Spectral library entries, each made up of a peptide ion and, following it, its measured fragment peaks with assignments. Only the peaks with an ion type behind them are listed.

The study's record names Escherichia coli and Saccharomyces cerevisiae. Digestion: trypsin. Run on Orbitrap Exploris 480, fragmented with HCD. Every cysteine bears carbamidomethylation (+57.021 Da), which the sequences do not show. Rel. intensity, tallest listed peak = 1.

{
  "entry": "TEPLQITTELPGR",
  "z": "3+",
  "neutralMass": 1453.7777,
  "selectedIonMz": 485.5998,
  "m_z": [203.1025,329.1929,339.2027,672.3671,231.0974,442.2775,773.4178,183.1490,571.3198,211.1437,312.1623,175.1205,165.0998,569.2893,886.5082,242.1501,682.3801,1014.5648,441.2364,197.1284,243.1340,551.2847,215.1390],
  "height": [1.000,0.957,0.824,0.727,0.572,0.526,0.466,0.454,0.429,0.301,0.205,0.182,0.152,0.151,0.135,0.098,0.096,0.090,0.086,0.077,0.074,0.070,0.065],
  "assignment": ["a2","y3","internal-PLQ","y6","b2","y4","y7","internal-PL-CO","y5","internal-PL","y3-NH3","y1","y3^2","b5","y8","internal-LQ","b6","y9","b4","internal-IT-H2O","internal-EL","b5-H2O","internal-IT"]
}
Confidence in the match: 99%

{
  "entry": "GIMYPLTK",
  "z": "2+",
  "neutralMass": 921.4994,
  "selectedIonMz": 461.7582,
  "m_z": [143.1179,458.2974,752.4042,248.1598,267.1163,171.1127,621.3589,295.1107,312.1915,603.3493,211.1447,147.1129,183.1490,136.0759,129.1023,440.2842,230.1497,294.1798,392.1646,361.2464,130.0854],
  "height": [1.000,0.595,0.211,0.183,0.163,0.161,0.150,0.094,0.092,0.075,0.073,0.065,0.065,0.063,0.053,0.045,0.039,0.032,0.029,0.025,0.021],
  "assignment": ["a2","y4","y6","y2","internal-MY-CO","b2","y5","internal-MY","internal-PLT","y5-H2O","internal-PL","y1","internal-PL-CO","imm(Y)","y1-H2O","y4-H2O","y2-H2O","internal-PLT-H2O","internal-MYP","y3","y1-NH3"]
}
Confidence in the match: 99%